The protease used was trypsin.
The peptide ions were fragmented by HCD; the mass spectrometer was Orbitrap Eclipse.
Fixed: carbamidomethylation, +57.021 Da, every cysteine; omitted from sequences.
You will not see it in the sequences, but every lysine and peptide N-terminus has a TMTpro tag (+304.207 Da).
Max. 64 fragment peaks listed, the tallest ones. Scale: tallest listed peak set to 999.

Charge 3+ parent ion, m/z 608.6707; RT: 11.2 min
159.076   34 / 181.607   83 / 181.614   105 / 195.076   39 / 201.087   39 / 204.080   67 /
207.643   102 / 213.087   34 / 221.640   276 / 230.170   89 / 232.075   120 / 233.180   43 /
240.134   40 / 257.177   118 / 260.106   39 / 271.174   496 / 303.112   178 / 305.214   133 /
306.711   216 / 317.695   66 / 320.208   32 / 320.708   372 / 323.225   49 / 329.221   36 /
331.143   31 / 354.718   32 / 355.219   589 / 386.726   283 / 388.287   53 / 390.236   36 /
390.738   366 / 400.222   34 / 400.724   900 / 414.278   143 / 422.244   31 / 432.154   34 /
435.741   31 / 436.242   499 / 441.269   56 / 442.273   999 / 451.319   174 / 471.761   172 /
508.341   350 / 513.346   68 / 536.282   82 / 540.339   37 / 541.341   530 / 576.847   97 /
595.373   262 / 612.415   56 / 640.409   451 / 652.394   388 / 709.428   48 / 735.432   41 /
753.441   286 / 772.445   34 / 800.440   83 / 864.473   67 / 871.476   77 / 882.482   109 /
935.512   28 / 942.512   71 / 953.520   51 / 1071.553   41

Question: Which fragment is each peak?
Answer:
451.319: y1+ +K
508.341: y2+ +G
595.373: y3+ +S
652.394: y4+ +G
753.441: y5+ +T
882.482: y6+ +E
953.520: y7+ +A
442.273: b1+ +H
221.640: b1++
541.341: b2+ +V
271.174: b2++
640.409: b3+ +V
320.708: b3++
800.440: b4+ +C
400.724: b4++
871.476: b5+ +A
436.242: b5++
942.512: b6+ +A
471.761: b6++
1071.553: b7+ +E
536.282: b7++
317.695: y4-H2O++
735.432: y5-H2O+
864.473: y6-H2O+
935.512: y7-H2O+
414.278: a1+
513.346: a2+
612.415: a3+
772.445: a4+
159.076: int(TG)
201.087: int(AE)
204.080: int(CA-CO)
232.075: int(CA)
260.106: int(VC)
303.112: int(CAA)
331.143: int(VCA)
432.154: int(CAAE)
305.214: intact tag

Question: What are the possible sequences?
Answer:
  HVVCAAETGSGK (confidence 99%)

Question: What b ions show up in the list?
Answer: b1, b2, b3, b4, b5, b6 and b7.